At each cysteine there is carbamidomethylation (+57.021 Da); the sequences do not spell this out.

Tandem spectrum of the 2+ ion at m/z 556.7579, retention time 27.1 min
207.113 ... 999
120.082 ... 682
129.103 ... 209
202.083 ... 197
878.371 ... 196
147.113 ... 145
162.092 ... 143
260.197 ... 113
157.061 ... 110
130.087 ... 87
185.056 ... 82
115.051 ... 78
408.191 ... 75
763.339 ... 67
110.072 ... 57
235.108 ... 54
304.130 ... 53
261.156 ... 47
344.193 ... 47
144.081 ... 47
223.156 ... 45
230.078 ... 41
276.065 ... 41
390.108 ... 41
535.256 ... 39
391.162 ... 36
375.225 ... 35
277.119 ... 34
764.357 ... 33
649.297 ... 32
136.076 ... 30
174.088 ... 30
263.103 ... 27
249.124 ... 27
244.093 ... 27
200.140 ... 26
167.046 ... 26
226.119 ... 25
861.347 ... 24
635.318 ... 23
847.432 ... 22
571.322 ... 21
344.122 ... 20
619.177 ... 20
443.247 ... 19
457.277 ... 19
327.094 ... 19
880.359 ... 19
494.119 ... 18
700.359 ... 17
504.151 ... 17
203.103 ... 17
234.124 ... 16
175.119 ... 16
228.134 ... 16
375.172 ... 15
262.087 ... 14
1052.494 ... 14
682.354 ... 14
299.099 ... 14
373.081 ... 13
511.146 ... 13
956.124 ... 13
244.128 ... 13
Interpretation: SNFENIM[Oxidation]NK (99%)
Elemental formula: C46H73N13O17S; Precursor mass error: +4.0 ppm; Share of listed intensity explained: 40%; Precursor neutral mass: 1111.501 Da; Residues whose order the peaks leave open: S1-N2, N5-I6
Fragment assignments:
F immonium: 120.082
y1-H2O+: 129.103
y1-NH3+: 130.087
y1+: 147.113
a2+: 174.088
b2-NH3+: 185.056
b2+: 202.083
y2-NH3+: 244.128
y2+: 261.156
y3-CH4SO+: 344.193
internal-NIM[Oxidation]: 375.172
y3-NH3+: 391.162
y3+: 408.191
y4-CH4SO+: 457.277
y5-CH4SO+: 571.322
y5+: 635.318
y6-CH4SO+: 700.359
y6+: 764.357
y7-CH4SO+: 847.432
Looks chimeric with: SFDNNCDLK/2 at m/z 556.74, with b2+ 235.108, y2+ 260.197, y3+ 375.225, y4+ 535.256, y5+ 649.297, y6+ 763.339, y7+ 878.371

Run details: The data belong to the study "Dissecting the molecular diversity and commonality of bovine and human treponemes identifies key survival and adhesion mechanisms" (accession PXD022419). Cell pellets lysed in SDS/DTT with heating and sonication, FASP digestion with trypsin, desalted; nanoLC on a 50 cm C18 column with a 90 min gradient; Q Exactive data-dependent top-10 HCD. Experimental condition: material: cell pellet. Proteolysis: trypsin. Tandem mass spectra were obtained on Q Exactive.